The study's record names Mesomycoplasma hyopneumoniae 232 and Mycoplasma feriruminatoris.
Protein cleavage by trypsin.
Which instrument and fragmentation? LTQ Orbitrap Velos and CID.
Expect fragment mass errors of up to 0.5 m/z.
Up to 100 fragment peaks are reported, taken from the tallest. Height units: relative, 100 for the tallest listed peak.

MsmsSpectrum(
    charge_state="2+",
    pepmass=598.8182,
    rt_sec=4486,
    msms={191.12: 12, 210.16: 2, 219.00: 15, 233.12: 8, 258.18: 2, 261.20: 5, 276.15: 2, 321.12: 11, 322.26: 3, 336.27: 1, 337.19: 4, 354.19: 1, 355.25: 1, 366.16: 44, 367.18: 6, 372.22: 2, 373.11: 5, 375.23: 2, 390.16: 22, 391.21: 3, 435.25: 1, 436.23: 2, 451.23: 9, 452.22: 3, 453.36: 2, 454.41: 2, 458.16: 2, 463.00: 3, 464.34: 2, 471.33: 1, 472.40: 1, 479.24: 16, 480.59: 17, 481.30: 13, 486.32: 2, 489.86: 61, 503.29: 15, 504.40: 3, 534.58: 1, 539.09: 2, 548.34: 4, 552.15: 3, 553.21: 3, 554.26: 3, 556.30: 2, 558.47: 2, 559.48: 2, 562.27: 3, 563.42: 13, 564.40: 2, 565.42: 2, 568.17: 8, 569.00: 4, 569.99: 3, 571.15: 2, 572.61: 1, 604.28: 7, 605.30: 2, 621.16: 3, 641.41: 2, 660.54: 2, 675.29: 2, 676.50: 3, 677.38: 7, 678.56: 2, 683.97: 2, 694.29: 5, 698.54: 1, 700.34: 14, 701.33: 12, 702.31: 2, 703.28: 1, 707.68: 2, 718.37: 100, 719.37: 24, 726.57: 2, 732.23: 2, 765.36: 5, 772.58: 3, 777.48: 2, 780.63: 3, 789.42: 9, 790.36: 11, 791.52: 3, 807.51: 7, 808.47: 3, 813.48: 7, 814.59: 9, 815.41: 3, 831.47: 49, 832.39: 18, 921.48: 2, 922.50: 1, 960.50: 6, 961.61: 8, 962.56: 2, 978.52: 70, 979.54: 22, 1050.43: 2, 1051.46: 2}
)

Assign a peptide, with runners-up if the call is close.
AFFINTLNEK
Chance of being right: 99%

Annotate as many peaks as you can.
ion	m/z
y3	390.16
y4	503.29
y5	604.28
y6	718.37
y7	831.47
y8	978.52
y8++	489.86
y9++	563.42
b2	219.00
b3	366.16
b4	479.24
b6	694.29
b7	807.51
b8	921.48
y3-H2O	372.22
y3-NH3	373.11
y6-H2O	700.34
y7-H2O	813.48
y8-H2O	960.50
b6-NH3	677.38
b7-H2O	789.42
b7-NH3	790.36
a2	191.12
a4	451.23
b3 iso1	367.18
y3 iso1	391.21
y4 iso1	504.40
y5 iso1	605.30
b6-NH3 iso1	678.56
y6 iso1	719.37
b7-NH3 iso1	791.52
b7 iso1	808.47
y7 iso1	832.39
b8 iso1	922.50
y8 iso1	979.54

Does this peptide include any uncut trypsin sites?
Zero missed sites.